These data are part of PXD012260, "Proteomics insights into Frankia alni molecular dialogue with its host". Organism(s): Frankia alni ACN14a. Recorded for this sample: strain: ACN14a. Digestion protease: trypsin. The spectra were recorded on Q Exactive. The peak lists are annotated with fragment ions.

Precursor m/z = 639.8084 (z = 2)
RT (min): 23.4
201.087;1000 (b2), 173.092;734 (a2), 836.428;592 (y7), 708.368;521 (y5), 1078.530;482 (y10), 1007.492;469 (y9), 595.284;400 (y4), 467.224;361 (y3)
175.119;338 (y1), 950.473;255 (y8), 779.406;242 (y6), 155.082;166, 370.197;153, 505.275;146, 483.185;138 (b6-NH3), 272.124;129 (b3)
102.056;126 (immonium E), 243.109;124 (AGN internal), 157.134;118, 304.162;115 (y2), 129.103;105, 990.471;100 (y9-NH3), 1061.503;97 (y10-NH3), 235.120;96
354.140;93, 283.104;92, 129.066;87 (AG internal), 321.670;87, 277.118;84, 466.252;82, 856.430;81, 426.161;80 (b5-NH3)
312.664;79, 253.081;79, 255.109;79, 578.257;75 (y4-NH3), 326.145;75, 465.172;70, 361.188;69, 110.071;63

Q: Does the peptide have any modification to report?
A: The answer is no.

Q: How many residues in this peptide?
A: Number of residues: 12.

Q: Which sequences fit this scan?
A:
- AEAGNGALQYER 99%

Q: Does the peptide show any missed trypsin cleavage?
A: No.

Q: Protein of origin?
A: Broad-specificity linear acyl-CoA dehydrogenase FadE5 (FRAAL0066, Q0RUJ1), residues 532 to 543.